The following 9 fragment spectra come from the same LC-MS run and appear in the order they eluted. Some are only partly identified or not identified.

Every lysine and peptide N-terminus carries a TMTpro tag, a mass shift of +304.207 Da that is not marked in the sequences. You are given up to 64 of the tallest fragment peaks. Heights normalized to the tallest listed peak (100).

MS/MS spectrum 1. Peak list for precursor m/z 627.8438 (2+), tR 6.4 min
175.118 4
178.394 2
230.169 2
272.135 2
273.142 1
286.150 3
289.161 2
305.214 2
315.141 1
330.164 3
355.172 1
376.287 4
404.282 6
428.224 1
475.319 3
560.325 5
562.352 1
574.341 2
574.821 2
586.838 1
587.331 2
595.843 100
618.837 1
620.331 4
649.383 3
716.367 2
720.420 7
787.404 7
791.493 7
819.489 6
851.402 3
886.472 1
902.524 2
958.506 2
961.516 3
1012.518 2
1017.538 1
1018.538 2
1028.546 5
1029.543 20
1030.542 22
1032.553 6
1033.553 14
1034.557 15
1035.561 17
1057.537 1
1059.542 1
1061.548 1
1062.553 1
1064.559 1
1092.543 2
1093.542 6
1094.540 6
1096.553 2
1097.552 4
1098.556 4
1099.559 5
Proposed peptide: VASSAVM(+15.99)NR - 90%
Molecular formula: C45[13C]7H92N14[15N]2O17S; Cleavages seen: 8 of 8
Identified fragments: 175.118 = y1, 272.135 = y2-NH3, 289.161 = y2, 305.214 = intact tag, 376.287 = a1, 404.282 = b1, 475.319 = b2, 562.352 = b3, 595.843 = precursor-CH4SO++, 618.837 = precursor-H2O++, 649.383 = b4, 716.367 = y7-CH4SO, 720.420 = b5, 787.404 = y8-CH4SO, 791.493 = a6, 819.489 = b6, 851.402 = y8, 902.524 = b7-CH4SO, 1062.553 = b8-H2O

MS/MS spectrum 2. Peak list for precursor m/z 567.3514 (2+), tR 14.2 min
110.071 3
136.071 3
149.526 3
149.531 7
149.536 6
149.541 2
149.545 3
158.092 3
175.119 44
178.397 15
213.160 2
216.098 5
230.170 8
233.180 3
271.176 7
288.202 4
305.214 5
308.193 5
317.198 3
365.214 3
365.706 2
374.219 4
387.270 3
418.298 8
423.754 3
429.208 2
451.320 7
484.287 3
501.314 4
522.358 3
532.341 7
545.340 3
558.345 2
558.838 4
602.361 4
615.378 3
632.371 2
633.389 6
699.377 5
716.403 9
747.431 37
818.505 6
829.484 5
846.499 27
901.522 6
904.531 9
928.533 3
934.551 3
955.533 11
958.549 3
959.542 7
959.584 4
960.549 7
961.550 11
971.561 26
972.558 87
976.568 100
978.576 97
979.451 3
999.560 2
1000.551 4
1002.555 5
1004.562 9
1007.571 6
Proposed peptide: LNTNVIR - 99%
Molecular formula: C43[13C]7H89N13[15N]2O14; Cleavages seen: 6 of 6
Identified fragments: 158.092 = y1-NH3, 175.119 = y1, 271.176 = y2-NH3, 288.202 = y2, 305.214 = intact tag, 387.270 = y3, 418.298 = b1, 429.208 = internal NTNV, 484.287 = y4-NH3, 501.314 = y4, 532.341 = b2, 558.345 = precursor-H2O++, 558.838 = precursor-NH3++, 602.361 = y5, 615.378 = b3-H2O, 633.389 = b3, 699.377 = y6-NH3, 716.403 = y6, 747.431 = b4, 818.505 = a5, 846.499 = b5, 959.584 = b6

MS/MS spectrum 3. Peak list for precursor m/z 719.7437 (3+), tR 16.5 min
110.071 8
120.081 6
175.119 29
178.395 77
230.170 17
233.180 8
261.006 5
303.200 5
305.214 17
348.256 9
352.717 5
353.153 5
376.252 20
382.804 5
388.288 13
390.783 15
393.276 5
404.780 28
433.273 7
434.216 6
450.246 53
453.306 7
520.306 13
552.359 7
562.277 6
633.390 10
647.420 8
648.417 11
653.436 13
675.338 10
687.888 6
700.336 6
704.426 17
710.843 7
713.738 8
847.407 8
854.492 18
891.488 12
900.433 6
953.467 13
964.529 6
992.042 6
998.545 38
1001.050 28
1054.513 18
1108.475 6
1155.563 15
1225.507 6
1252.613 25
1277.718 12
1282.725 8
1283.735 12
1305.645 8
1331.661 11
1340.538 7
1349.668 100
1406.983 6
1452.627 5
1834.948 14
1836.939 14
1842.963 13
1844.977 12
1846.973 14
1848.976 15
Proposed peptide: AKPPTTSTSLDFQR - 99%
Molecular formula: C83[13C]14H159N21[15N]4O29; Cleavages seen: 8 of 13
Identified fragments: 120.081 = immonium F, 175.119 = y1, 305.214 = intact tag, 348.256 = a1, 376.252 = b1, 404.780 = b2++, 450.246 = y3, 453.306 = b3++, 552.359 = b5++, 675.338 = y12++, 713.738 = precursor-H2O+++, 854.492 = b11++, 891.488 = y13++, 953.467 = y8, 1054.513 = y9, 1155.563 = y10, 1252.613 = y11, 1331.661 = y12-H2O, 1349.668 = y12

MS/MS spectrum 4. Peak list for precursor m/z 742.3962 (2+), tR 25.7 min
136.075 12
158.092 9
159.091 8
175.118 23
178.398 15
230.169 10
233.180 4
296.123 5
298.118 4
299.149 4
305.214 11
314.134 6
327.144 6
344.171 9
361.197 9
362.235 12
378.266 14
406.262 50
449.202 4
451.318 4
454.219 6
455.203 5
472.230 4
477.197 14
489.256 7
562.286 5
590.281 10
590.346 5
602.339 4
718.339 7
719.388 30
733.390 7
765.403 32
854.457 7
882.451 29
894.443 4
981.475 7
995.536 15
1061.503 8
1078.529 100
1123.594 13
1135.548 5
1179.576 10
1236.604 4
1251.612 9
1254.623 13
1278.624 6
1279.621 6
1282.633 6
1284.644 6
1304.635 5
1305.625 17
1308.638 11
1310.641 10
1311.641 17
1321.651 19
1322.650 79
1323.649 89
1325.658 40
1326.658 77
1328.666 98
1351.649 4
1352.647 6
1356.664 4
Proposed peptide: TPSEYIQWR - 99%
Molecular formula: C62[13C]7H103N15[15N]2O19; Cleavages seen: 8 of 8
Identified fragments: 136.075 = immonium Y, 158.092 = y1-NH3, 159.091 = immonium W, 175.118 = y1, 296.123 = internal PSE-H2O, 305.214 = intact tag, 314.134 = internal PSE, 344.171 = y2-NH3, 361.197 = y2, 378.266 = a1, 406.262 = b1, 472.230 = y3-NH3, 477.197 = internal PSEY, 489.256 = y3, 590.281 = internal PSEYI, 590.346 = b3, 602.339 = y4, 718.339 = internal PSEYIQ, 719.388 = b4, 733.390 = precursor-H2O++, 765.403 = y5, 854.457 = a5, 882.451 = b5, 894.443 = y6, 981.475 = y7, 995.536 = b6, 1061.503 = y8-NH3, 1078.529 = y8, 1123.594 = b7

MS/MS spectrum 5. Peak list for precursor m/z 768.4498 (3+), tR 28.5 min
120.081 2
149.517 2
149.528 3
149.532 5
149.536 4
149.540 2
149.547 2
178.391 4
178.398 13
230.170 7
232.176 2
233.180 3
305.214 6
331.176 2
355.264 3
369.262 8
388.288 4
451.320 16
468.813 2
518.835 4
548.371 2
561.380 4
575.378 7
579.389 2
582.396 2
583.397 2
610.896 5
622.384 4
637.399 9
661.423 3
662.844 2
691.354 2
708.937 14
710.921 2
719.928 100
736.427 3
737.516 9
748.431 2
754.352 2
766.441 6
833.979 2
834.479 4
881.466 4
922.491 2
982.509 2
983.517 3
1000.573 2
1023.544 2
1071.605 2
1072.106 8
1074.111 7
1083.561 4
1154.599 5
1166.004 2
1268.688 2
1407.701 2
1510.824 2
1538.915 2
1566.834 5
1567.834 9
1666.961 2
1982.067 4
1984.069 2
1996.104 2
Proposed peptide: KPTTLATTDEWK - 99%
Molecular formula: C86[13C]21H174N18[15N]6O30; Cleavages seen: 9 of 11
Identified fragments: 305.214 = intact tag, 369.262 = b1++, 451.320 = y1, 518.835 = b4++, 575.378 = b5++, 610.896 = b6++, 637.399 = y2, 661.423 = b7++, 737.516 = b1, 748.431 = y3-H2O, 766.441 = y3, 833.979 = b10++, 881.466 = y4, 982.509 = y5, 1083.561 = y6, 1154.599 = y7, 1566.834 = y11, 1567.834 = y11 isotope, 1666.961 = b10

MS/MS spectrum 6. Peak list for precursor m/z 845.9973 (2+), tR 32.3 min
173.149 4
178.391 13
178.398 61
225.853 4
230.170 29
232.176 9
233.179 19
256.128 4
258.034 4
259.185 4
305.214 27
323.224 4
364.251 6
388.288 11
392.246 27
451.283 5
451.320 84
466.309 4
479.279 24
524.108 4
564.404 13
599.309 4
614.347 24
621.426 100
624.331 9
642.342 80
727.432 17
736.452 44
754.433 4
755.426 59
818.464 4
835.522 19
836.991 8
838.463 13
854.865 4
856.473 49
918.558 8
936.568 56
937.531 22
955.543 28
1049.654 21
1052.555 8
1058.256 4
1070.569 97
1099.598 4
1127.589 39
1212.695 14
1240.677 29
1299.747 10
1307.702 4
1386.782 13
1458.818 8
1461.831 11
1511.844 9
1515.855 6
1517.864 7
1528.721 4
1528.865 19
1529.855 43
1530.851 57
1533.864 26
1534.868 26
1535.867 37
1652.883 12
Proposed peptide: SSYITVDGIK - 99%
Molecular formula: C64[13C]14H129N13[15N]4O23; Cleavages seen: 9 of 9
Identified fragments: 305.214 = intact tag, 364.251 = a1, 392.246 = b1, 451.283 = a2, 451.320 = y1, 479.279 = b2, 564.404 = y2, 614.347 = a3, 621.426 = y3, 624.331 = b3-H2O, 642.342 = b3, 727.432 = a4, 736.452 = y4, 755.426 = b4, 835.522 = y5, 836.991 = precursor-H2O++, 838.463 = b5-H2O, 856.473 = b5, 918.558 = y6-H2O, 936.568 = y6, 937.531 = b6-H2O, 955.543 = b6, 1049.654 = y7, 1052.555 = b7-H2O, 1070.569 = b7, 1099.598 = a8, 1127.589 = b8, 1240.677 = b9, 1299.747 = y9

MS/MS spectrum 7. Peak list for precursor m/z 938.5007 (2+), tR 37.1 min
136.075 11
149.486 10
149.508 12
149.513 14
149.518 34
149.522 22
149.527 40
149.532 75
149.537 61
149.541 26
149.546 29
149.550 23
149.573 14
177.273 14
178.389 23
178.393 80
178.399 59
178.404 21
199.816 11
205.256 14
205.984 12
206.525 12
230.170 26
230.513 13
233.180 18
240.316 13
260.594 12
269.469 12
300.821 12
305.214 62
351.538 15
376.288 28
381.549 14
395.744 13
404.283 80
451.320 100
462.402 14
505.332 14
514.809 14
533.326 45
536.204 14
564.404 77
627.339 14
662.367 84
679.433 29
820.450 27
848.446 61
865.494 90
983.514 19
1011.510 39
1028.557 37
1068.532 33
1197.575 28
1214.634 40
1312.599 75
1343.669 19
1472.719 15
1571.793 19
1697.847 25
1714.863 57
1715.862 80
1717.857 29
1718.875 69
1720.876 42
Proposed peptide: VEEWYGEDLK - 99%
Molecular formula: C74[13C]14H132N14[15N]4O26; Cleavages seen: 9 of 9
Identified fragments: 136.075 = immonium Y, 305.214 = intact tag, 376.288 = a1, 404.283 = b1, 451.320 = y1, 505.332 = a2, 533.326 = b2, 564.404 = y2, 662.367 = b3, 679.433 = y3, 820.450 = a4, 848.446 = b4, 865.494 = y5, 983.514 = a5, 1011.510 = b5, 1028.557 = y6, 1068.532 = b6, 1197.575 = b7, 1214.634 = y7, 1312.599 = b8, 1343.669 = y8, 1472.719 = y9

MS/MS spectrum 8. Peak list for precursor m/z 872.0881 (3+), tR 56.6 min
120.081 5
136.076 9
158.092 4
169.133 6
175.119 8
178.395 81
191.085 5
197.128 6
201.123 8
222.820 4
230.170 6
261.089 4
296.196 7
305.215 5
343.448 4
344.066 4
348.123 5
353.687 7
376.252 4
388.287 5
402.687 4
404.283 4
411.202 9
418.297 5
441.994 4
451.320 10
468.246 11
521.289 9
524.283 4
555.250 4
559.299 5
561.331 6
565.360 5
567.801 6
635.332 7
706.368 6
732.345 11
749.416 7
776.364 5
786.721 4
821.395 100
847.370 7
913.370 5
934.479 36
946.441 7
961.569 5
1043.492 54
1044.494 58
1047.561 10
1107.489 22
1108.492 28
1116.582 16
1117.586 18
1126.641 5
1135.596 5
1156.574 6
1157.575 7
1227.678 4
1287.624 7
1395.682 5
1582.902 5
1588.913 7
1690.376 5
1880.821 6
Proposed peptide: TDNADILSMEIPVDM(+15.99)MQSAGR - 45% / TDNADILSMEIPVDMM(+15.99)QSAGR - 40%
Identified fragments under the best match: 158.092 = y1-NH3, 175.119 = y1, 305.215 = intact tag, 348.123 = internal SME, 521.289 = b2, 635.332 = b3, 706.368 = b4, 732.345 = y7-CH4SO, 821.395 = b5, 847.370 = y8-CH4SO, 934.479 = b6, 946.441 = y17-NH3++, 1043.492 = y10-CH4SO, 1044.494 = y10-CH4SO isotope, 1047.561 = b7, 1107.489 = y10, 1108.492 = y10 isotope, 1116.582 = b8-H2O, 1117.586 = b8-H2O isotope, 1156.574 = y11-CH4SO, 1157.575 = y11-CH4SO isotope

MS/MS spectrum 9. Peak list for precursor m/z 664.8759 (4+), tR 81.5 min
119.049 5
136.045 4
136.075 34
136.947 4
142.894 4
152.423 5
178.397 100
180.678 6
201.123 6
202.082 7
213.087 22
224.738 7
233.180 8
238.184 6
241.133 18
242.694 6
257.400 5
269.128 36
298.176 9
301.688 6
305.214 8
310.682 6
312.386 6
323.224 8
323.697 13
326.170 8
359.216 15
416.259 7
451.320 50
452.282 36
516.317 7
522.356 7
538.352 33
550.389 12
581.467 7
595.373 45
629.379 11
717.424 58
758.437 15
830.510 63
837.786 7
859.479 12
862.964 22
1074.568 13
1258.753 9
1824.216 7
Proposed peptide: FPPALISNLPDIGSATYGSK - 90%
Molecular formula: C110[13C]14H196N24[15N]4O35; Cleavages seen: 9 of 19
Identified fragments: 136.075 = immonium Y, 201.123 = internal IS, 202.082 = internal SN, 213.087 = internal PD, 305.214 = intact tag, 326.170 = internal LPD, 451.320 = y1, 452.282 = b1, 538.352 = y2, 595.373 = y3, 717.424 = b4, 758.437 = y4, 830.510 = b5, 859.479 = y5, 1074.568 = y8

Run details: This one is from Saccharomyces cerevisiae. Cells harvested by centrifugation, rinsed with 20% TCA, digested, TMT-labelled and multiplexed; proteome and phosphopeptide-enriched fractions analysed on Orbitrap Fusion Lumos and Orbitrap Eclipse. Conditions of this sample: strain: W303; material: cells; genotype: wild type; medium: YEPD (yeast extract, peptone, glucose); method: TMT isobaric labelling. Enzyme: trypsin. For these spectra the fragmentation method was HCD.